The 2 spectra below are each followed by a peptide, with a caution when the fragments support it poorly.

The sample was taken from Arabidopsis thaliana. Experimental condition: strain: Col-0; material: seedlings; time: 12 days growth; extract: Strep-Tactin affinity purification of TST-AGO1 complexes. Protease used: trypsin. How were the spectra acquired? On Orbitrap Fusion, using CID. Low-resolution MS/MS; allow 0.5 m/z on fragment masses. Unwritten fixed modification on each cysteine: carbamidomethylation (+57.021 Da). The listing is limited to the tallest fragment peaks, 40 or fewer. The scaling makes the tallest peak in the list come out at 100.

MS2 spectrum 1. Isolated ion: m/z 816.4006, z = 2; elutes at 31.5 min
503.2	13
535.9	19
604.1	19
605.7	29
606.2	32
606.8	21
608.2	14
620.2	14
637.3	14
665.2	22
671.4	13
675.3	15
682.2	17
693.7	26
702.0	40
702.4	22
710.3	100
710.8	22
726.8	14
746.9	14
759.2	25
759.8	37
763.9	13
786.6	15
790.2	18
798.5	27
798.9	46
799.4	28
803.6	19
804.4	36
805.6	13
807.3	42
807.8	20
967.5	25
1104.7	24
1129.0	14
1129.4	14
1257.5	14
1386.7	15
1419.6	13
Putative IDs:
1. IVGEEHYETAQQ(+0.98)VK | 85%
2. IVGEEHYETAQ(+0.98)QVK | 15%
The doubt is over which residue is modified.
Monoisotopic mass: 1630.7839 Da
Backbone bonds with an ion: 9 of 13
Taxon: Arabidopsis thaliana
Labelled peaks (top candidate):
  503.2 y4+
  637.3 a6+
  665.2 b6+
  675.3 y6+
  710.3 y12++
  759.8 y13++
  804.4 y7+
  807.3 precursor-H2O++
  967.5 y8+
  1104.7 y9+
  1129.4 b10+
  1257.5 b11+
  1386.7 b12+
  1419.6 y12+

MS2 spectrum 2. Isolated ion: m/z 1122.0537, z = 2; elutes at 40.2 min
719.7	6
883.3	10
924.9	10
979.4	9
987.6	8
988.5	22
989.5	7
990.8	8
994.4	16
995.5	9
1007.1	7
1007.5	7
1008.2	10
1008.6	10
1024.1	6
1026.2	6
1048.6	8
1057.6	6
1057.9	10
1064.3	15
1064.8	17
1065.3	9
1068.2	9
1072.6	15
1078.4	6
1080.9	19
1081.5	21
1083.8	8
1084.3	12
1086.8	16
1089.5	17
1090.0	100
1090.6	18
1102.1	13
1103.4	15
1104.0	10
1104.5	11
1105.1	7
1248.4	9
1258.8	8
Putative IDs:
1. VIRDFM(+15.99)IQGGDFEKGNGTGGK as its M+1 isotope | 60%
Labelled peaks:
  994.4 y10+
  995.5 y10+ isotope
  1048.6 a9+
  1248.4 b11+